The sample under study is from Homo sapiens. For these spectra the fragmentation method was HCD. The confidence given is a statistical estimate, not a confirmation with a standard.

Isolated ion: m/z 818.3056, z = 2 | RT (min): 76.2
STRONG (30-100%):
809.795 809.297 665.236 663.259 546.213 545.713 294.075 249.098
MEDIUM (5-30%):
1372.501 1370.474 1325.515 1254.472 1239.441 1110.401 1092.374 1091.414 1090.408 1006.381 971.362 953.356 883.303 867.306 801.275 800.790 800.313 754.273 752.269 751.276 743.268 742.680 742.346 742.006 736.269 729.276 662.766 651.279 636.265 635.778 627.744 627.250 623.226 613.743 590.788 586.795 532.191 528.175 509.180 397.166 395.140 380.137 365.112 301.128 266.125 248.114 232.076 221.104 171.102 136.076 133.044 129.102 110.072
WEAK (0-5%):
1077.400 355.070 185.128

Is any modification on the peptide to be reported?
Yes, record carbamidomethylation on C12.

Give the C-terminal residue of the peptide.
D = aspartate.

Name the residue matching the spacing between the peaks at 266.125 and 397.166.
The separation is 131.041, consistent with methionine (M) at residue mass 131.040.

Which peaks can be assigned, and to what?
y2 +C[+57.0215]D 294.075
y3 +A 365.112
y4 +Y 528.175
y5 +H 665.236
y6 +A 736.269
y7 +M 867.306
y9 +NE 1110.401
y10 +E 1239.441
y11 +M 1370.474
y12++ +H 754.273
b2 +QH 266.125
b3 +M 397.166
b8 971.362
y9-H2O 1092.374
b2-H2O 248.114
b2-NH3 249.098
b3-NH3 380.137
b4-NH3 509.180
b5-NH3 623.226
b6-H2O 751.276
b6-NH3 752.269
b7-NH3 883.303
b8-H2O 953.356
b9-H2O 1090.408
b9-NH3 1091.414
b9-H2O++ 545.713
b9-NH3++ 546.213
b10-NH3 1254.472
b10-H2O++ 627.250
b10-NH3++ 627.744
b11-NH3 1325.515
b11-H2O++ 662.766
b11-NH3++ 663.259
b12-NH3++ 743.268
precursor-H2O++ 809.297
precursor-NH3++ 809.795
internal AC[+57.0215] 232.076
internal HY 301.128
internal YAC[+57.0215] 395.140
imm H 110.072
imm C(cam) 133.044
imm Y 136.076

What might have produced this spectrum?
QHMENEMAHYAC[+57.0215]D
Probability: 99%

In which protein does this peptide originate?
Glycine--tRNA ligase (GARS1, P41250), residues 431 to 443.

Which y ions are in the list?
y2, y3, y4, y5, y6, y7, y9, y10, y11 and y12.

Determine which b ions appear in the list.
b2, b3 and b8.